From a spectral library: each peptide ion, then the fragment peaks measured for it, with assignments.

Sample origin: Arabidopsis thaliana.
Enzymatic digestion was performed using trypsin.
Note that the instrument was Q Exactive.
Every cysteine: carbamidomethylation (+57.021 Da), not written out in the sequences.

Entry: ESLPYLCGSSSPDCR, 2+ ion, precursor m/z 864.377
120.082 24
129.103 21
130.087 9
136.077 16 Y immonium
147.114 10
171.077 3
173.129 4 internal-SL-CO
175.120 16 y1
181.061 5
183.150 3 internal-LP-CO
185.165 2
187.109 4
189.087 3 a2
197.130 3
199.074 15 b2-H2O
201.124 4 internal-SL
204.087 3
204.136 4
211.145 5 internal-LP
216.098 3
217.083 13 b2
226.120 3
233.130 48 internal-PY-CO
233.166 23
251.115 5
261.124 51 internal-PY
261.160 23
274.123 4 internal-LC
278.149 3
312.156 10 b3-H2O
334.151 4
335.151 75 y2
352.163 11
357.250 8
374.208 21 internal-LPY
407.229 11
409.210 10 b4-H2O
447.237 5
455.233 3
465.247 4
503.253 4
506.247 4
522.268 13
530.209 3 y4-NH3
534.242 3 internal-PYLC
544.276 8
547.232 24 y4
568.276 5
572.270 9 b5-H2O
634.262 13 y5
635.361 3
679.303 3
685.360 4 b6-H2O
699.793 37 y12^2+
718.384 12
721.293 15 y6
735.339 4
785.837 3
797.378 5
808.331 16 y7
835.385 3
846.430 3
866.351 24
995.487 28
1025.383 100 y9
1082.513 16
1138.469 63 y10
1140.460 13
1152.568 3
1210.564 9
1301.535 21 y11
1354.652 15
1355.622 5
1398.583 58 y12
1467.678 4
Estimated probability: 99%

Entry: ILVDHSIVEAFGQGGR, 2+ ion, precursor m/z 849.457
120.082 24 F immonium
129.103 19
130.087 8
136.077 10
141.104 3
147.113 13
169.099 8
173.130 9 internal-SI-CO
175.120 16 y1
178.135 3
183.114 3 internal-SI-H2O
183.151 4
185.166 4
187.146 8
197.131 3
199.182 33 a2
201.125 7 internal-SI
215.140 4
216.100 3
225.100 20 internal-HS
227.104 8
227.177 47 b2
253.095 21 internal-DH
256.132 4
289.163 9 y3
312.124 4
319.215 3
322.118 4 internal-DHS-H2O
340.129 9 internal-DHS
352.165 8 internal-VDH
371.159 9
385.177 3
395.160 10
413.172 19
435.197 6
437.212 3
439.198 4 internal-VDHS
453.212 3 internal-DHSI
465.250 7 internal-LVDH
474.245 17 y5
491.265 3
494.230 8
512.236 13
518.230 9
534.269 4
550.341 19 a5
551.262 11
552.280 11 y11-NH3^2+
566.295 3
578.334 16 b5
605.306 8
606.269 17
620.321 20 y12-H2O^2+
621.321 21 y6
622.316 8
629.325 24 y12^2+
637.371 4 a6
647.357 15 b6-H2O
664.350 10
665.367 31 b6
677.833 4 y13-H2O^2+
686.840 12 y13^2+
692.354 34 y7
727.371 12 y14-H2O^2+
736.375 14 y14^2+
737.356 8
742.341 3
760.444 8 b7-H2O
778.455 7 b7
779.374 11
783.911 4 y15-H2O^2+
792.915 8 y15^2+
803.394 4
821.396 48 y8
831.440 4
832.445 16
833.432 7
834.391 20
840.455 26 parent-H2O^2+
877.520 9 b8
920.464 81 y9
935.446 12
948.434 3
1006.556 8 b9
1033.550 53 y10
1077.600 8 b10
1082.499 16
1083.517 7
1095.499 10
1102.548 7
1103.557 8 y11-NH3
1120.583 100 y11
1181.569 4
1226.541 3
1257.641 28 y12
1259.629 4
1339.646 3
1372.672 29 y13
1471.743 10 y14
1472.722 7
Estimated probability: 99%

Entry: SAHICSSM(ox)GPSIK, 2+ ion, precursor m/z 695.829
129.103 13 y1-H2O
130.087 12 y1-NH3
138.067 9
147.113 21 y1
167.082 2
175.120 6
198.125 15
209.105 2
216.100 2
223.156 16
224.104 2
226.120 48
240.099 4
241.083 2
251.151 17
252.151 2
258.112 7
258.146 6
260.199 5 y2
278.126 30 b3-H2O
296.136 100 b3
302.165 2
311.136 2
355.162 23
359.195 7
369.143 5
372.188 4
381.225 7 a4
409.221 21 b4
410.218 5
423.193 14
440.180 4
444.285 8 y4
458.264 4
466.193 2
483.222 7
501.306 13 y5
522.261 7
525.226 2
537.232 2
554.259 10
569.255 6 b5
584.345 4 y6-CH4SO
584.795 25 y11-CH4SO^2+
605.810 4
608.293 2
616.795 23 y11^2+
620.310 4 y12-CH4SO^2+
625.330 3
629.327 6
631.334 5
637.808 4
638.299 2
645.824 4
652.315 2 y12^2+
653.331 9
654.828 5
663.340 8
663.833 33 parent-CH4SO^2+
671.376 4 y7-CH4SO
673.358 12
677.818 4
686.832 6 parent-H2O^2+
687.324 4 parent-NH3^2+
725.311 4 b7-H2O
735.369 4 y7
737.356 27
758.408 11 y8-CH4SO
772.427 8
773.419 2
822.401 10 y8
826.356 4 b8-CH4SO
836.430 13
837.421 4
843.464 8
868.414 2
890.354 2 b8
900.430 2
901.410 4
907.460 13
918.437 47 y9-CH4SO
920.436 6
947.377 7 b9
954.492 4
964.430 2 y9-H2O
971.508 5
982.437 39 y9
984.432 6
1018.489 4
1031.524 32 y10-CH4SO
1035.515 6
1036.498 3
1082.549 4
1095.521 23 y10
1100.557 14
1102.556 2
1113.455 5 b11-H2O
1131.469 2 b11
1164.560 18
1211.590 2
Estimated probability: 99%

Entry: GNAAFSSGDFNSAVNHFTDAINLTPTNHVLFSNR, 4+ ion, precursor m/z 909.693
120.082 36 F immonium
127.051 7
129.103 5
136.077 4
147.114 3
155.046 9 b2-NH3
172.073 56 b2
175.120 6 y1
186.089 4 internal-NA
187.145 4 internal-LT-CO
191.119 6 internal-AF-CO
195.078 3
198.089 11
200.141 4 internal-IN-CO
207.115 4 internal-FS-CO
215.115 5 a3
215.140 4 internal-LT
219.114 4 internal-AF
225.099 3 b3-H2O
226.083 7 b3-NH3
228.136 8 internal-IN
235.108 5 internal-FS
243.110 76 b3
245.132 4
252.111 3 internal-NH
260.089 4 internal-SGD
269.126 27
274.122 3
286.153 10 a4
296.142 5
297.121 22 b4-NH3
314.148 22 b4
329.185 4 internal-NLT
345.158 9
347.122 4 internal-SSGD
356.159 3
376.196 9 y3
390.183 3
399.172 4
416.196 14
433.225 4 a5
444.189 7 b5-NH3
450.211 3 internal-PTNH
461.217 7 b5
494.192 3
503.229 4
505.248 5
523.266 13 y4
531.222 3 b6-NH3
549.281 6 internal-PTNHV
584.309 5 y10-NH3^2+
592.816 43 y10^2+
636.352 26 y5
643.339 12 y11^2+
735.422 15 y6
756.905 6 y13^2+
776.337 3
779.370 3
799.377 4
848.962 3 y15^2+
872.493 9
878.449 6
889.406 3
900.481 3
902.431 3
944.157 3
944.470 5
969.481 3
977.495 3
986.523 7 y8
991.531 3
995.497 3
1001.169 3 y27^3+
1001.491 5
1013.499 3
1030.188 3
1030.518 9
1030.806 5
1053.516 6
1059.188 4 y29^3+
1059.827 7
1060.208 4
1060.496 4
1087.574 7 y9
1099.073 4 y19^2+
1108.545 5
1156.099 4 y20^2+
1166.607 4 y10-H2O
1167.605 8 y10-NH3
1170.563 4
1182.057 3
1184.625 100 y10
1206.607 3
1241.636 6
1284.656 5 y23^2+
1285.177 3
1285.672 27 y11
1398.757 7 y12
1479.636 3
1512.808 11 y13
Estimated probability: 99%

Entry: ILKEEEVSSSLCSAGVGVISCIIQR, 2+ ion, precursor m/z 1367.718
129.103 55
136.077 9
138.056 8
175.120 51 y1
199.181 11 a2
204.088 8
226.120 20
228.136 9 internal-AGV
242.151 9 internal-IQ
242.188 10 internal-LK
303.178 25 y2
352.200 12
353.186 8
355.163 23
370.211 14
388.137 9 internal-EEE
416.263 30 y3
446.238 10
484.317 27 b4
487.203 8 internal-EEEV
516.234 10 internal-KEEE
518.228 8
529.349 13 y4
593.304 8
597.292 8
613.359 18 b5
615.303 30
689.387 15 y5
702.338 8
707.345 9
724.383 11 b6-H2O
728.387 9
733.348 8
742.405 29 b6
776.413 74 y6
797.360 11
813.472 8 a7
841.471 45 b7
889.499 58 y7
910.473 8
928.507 20 b8
929.494 10
988.559 12 y8
989.516 8
1015.534 14 b9
1045.590 100 y9
1047.565 19
1048.527 10
1102.568 15 b10
1111.525 9
1112.530 16
1144.661 18 y10
1150.582 14
1151.068 13 b22-H2O^2+
1197.628 11 b11-H2O
1201.678 77 y11
1215.654 16 b11
1225.603 8
1254.641 25 y23^2+
1262.644 9
1272.718 35 y12
1274.689 8
1326.656 22
1349.681 12
1358.693 35 parent-H2O^2+
1359.727 71 y13
1360.752 34
1361.734 9
1374.717 11
1375.703 19 b12
1376.688 10
1473.734 11
1474.696 8
1519.779 70 y14
1533.766 12 b14
1535.942 8
1536.970 16
1567.802 12
1632.861 42 y15
1689.826 16 b16
1690.853 13
1719.897 39 y16
1732.837 9
1782.904 8
1802.898 8
1806.934 46 y17
1808.889 15
1834.892 8
1835.859 8
1845.930 13 b18
1847.883 9
1893.972 91 y18
1958.987 9 b19
1993.039 29 y19
2122.084 14 y20
2124.053 10
2251.158 11 y21
2252.076 14
2300.087 8
2380.149 11 y22
Estimated probability: 99%